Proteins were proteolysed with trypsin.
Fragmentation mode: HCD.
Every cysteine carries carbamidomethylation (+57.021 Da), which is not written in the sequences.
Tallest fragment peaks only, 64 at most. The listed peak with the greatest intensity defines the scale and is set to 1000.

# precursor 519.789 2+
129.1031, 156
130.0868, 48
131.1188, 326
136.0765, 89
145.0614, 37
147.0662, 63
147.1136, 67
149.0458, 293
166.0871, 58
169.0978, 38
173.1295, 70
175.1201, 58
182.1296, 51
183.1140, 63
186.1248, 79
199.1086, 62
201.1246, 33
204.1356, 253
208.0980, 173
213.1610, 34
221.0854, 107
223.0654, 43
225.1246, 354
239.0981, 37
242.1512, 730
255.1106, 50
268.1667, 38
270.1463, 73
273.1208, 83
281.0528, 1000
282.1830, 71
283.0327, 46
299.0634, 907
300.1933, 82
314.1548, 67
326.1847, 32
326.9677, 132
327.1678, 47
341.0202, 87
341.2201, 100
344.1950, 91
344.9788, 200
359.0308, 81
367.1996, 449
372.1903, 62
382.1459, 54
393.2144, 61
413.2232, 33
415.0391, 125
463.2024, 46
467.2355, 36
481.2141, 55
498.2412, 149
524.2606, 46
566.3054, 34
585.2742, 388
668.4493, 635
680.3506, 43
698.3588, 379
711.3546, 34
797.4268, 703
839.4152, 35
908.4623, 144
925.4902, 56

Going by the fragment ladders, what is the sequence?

The 2+ precursor ion, m/z 519.789, has neutral mass 1037.563 Da.

We read the y series from the C-terminus, starting from water plus a proton (19.018):
y1 147.1136: +128.0958 = K
y2 204.1356: +57.0220 = G
y3 367.1996: +163.0640 = Y
y4 498.2412: +131.0416 = M
y5 585.2742: +87.0330 = S
y6 698.3588: +113.0846 = L/I
y7 797.4268: +99.0680 = V
y8 925.4902: +128.0634 = Q
From the last y ion up to MH+: 113.08 = L/I

b ladder, starting at 1.007 for a proton, read from the N-terminus:
b2 242.1512: +241.1439 = maybe L/I + Q; order not shown
b3 341.2201: +99.0689 = V

Matched to IQVLSMYGK, 1037.558 Da calc. Note that the steps do not separate L from I.

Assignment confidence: 99%
Peaks accounted for: {"147.1136": "y1", "204.1356": "y2", "367.1996": "y3", "498.2412": "y4", "585.2742": "y5", "698.3588": "y6", "797.4268": "y7", "925.4902": "y8", "242.1512": "b2", "341.2201": "b3", "129.1031": "y1-H2O", "130.0868": "y1-NH3", "186.1248": "y2-H2O", "481.2141": "y4-NH3", "680.3506": "y6-H2O", "908.4623": "y8-NH3", "225.1246": "b2-NH3", "282.1830": "int(VLS-H2O)", "300.1933": "int(VLS)", "382.1459": "int(SMY)", "136.0765": "Imm-Y"}